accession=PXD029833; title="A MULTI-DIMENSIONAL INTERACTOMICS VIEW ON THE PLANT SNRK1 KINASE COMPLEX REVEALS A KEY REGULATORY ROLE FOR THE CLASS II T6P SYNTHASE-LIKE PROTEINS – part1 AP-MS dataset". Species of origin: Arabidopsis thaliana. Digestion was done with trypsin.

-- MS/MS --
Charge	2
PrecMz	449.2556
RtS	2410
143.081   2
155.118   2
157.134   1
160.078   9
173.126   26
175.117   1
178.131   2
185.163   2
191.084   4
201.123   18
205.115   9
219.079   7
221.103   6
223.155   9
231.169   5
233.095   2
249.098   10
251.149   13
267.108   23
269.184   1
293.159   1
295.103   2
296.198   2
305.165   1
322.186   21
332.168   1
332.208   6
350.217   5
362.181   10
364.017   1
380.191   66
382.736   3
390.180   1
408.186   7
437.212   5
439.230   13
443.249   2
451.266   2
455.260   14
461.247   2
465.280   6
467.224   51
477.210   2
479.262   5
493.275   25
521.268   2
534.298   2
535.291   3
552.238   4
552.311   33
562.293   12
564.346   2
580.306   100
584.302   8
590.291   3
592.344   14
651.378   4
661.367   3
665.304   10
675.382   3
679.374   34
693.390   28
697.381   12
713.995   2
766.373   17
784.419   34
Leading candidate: LSIEHIVS [99%]
Theoretical neutral mass: 896.4967 Da
Error: -0.1 ppm
Bond coverage: 6 of 7
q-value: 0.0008
From protein: Alpha,alpha-trehalose-phosphate synthase [UDP-forming] 5 (TPS5, O23617)
Precursor neutral mass: 896.497 Da
Termini: one end was not made by the enzyme
Peak identities: y(2) 205.115 | y(4) 455.260 | y(5) 584.302 | y(6) 697.381 | y(7) 784.419 | b(2) 201.123 | b(4) 443.249 | b(5) 580.306 | b(6) 693.390 | y(6)-H2O 679.374 | b(3)-H2O 296.198 | b(5)-H2O 562.293 | b(6)-H2O 675.382 | a(2) 173.126 | a(5) 552.311 | HI-CO internal 223.155 | EH-H2O internal 249.098 | HI internal 251.149 | EH internal 267.108 | HIV internal 350.217 | IEH-H2O internal 362.181 | IEH internal 380.191 | SIEH internal 467.224 | EHIV internal 479.262 | IEHI internal 493.275